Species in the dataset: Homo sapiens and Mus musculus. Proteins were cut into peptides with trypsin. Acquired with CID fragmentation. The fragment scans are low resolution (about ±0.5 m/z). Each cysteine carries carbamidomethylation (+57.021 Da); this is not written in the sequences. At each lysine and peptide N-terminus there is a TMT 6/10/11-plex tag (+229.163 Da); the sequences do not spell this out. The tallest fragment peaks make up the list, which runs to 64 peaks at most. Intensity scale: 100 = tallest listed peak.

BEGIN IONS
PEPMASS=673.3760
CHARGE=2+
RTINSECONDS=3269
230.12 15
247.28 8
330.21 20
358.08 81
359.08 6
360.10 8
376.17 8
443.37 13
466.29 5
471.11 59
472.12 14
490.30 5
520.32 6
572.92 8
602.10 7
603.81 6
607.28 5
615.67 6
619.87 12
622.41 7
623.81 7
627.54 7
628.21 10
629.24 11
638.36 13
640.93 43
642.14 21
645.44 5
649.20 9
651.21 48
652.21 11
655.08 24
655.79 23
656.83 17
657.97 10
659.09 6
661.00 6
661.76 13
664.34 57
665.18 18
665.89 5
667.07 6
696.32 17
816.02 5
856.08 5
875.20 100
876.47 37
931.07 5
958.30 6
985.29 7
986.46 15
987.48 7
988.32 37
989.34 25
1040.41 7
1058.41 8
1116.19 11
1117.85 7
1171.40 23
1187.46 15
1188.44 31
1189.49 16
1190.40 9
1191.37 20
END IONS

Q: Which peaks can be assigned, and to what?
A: 875.20 (y7) | 988.32 (y8) | 358.08 (b1) | 471.11 (b2) | 696.32 (b4) | 1058.41 (b7) | 1171.40 (b8) | 1040.41 (b7-H2O) | 330.21 (a1) | 664.34 (parent-H2O++) | 359.08 (b1 iso1) | 989.34 (y8 iso1)

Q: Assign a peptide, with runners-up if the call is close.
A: QLPQCTTLR
Probability: 0.95
Could also be: none close

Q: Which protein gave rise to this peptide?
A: GRB10-interacting GYF protein 1 (Gigyf1, Q99MR1, Mus musculus), residues 581 to 589.

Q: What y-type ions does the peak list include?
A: y7 and y8.

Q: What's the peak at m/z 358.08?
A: The peak at m/z 358.08 is assigned to b1, which represents the first residue (Q), charge 1+.

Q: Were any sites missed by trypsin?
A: It has none.